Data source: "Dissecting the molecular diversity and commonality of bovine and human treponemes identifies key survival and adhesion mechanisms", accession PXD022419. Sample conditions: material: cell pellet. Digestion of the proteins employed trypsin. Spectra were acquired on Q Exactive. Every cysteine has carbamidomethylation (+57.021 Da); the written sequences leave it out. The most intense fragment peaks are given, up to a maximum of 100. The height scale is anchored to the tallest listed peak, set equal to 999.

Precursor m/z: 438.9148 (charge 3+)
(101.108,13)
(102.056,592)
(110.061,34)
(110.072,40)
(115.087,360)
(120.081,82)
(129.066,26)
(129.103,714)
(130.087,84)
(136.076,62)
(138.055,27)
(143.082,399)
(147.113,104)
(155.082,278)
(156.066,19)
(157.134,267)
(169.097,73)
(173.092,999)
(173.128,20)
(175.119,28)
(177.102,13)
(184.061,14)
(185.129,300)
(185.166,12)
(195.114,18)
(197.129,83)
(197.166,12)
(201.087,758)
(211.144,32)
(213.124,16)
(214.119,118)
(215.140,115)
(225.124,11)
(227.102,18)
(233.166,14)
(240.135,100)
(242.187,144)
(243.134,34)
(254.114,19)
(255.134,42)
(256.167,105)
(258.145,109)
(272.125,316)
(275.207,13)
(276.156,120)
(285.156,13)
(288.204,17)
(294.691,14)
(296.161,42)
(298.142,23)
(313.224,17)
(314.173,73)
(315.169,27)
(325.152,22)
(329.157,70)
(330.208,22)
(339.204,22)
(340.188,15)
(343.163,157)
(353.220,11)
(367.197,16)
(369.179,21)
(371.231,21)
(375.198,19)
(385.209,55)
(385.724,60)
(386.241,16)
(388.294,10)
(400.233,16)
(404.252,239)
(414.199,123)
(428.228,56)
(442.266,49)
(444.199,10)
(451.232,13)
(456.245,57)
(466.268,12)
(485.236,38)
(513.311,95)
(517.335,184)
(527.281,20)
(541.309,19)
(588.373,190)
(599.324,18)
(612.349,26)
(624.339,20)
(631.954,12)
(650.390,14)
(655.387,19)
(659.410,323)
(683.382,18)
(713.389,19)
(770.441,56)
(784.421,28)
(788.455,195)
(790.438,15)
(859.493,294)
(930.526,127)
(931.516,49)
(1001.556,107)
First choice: AEIAAAEAALKEK (prob. 99%)
Mods: none | Formula: C57H99N15O20 | Bonds covered: 11 of 12 | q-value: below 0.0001 | Protein: Serine--tRNA ligase (serS, A0AA87TG11) | Position in protein: 79-91
Marked peaks: 147.11 is y1, 276.16 is y2, 404.25 is y3, 517.34 is y4, 588.37 is y5, 294.69 is y5++, 659.41 is y6, 330.21 is y6++, 788.46 is y7, 859.49 is y8, 930.53 is y9, 1001.56 is y10, 201.09 is b2, 314.17 is b3, 385.21 is b4, 456.25 is b5, 527.28 is b6, 129.10 is y1-H2O, 130.09 is y1-NH3, 258.15 is y2-H2O, 386.24 is y3-H2O, 770.44 is y7-H2O, 385.72 is y7-H2O++, 296.16 is b3-H2O, 367.20 is b4-H2O, 173.09 is a2, 115.09 is internal AA-CO, 143.08 is internal AA, 157.13 is internal IA-CO, 185.13 is internal IA, 214.12 is internal AAA, 215.14 is internal EI-CO, 225.12 is internal EI-H2O, 242.19 is internal LK, 243.13 is internal EI, 254.11 is internal AAE-H2O, 256.17 is internal IAA, 272.13 is internal AAE, 313.22 is internal ALK, 343.16 is internal AAAE, 353.22 is internal LKE-H2O, 371.23 is internal LKE, 442.27 is internal ALKE, 101.11 is imm K, 102.06 is imm E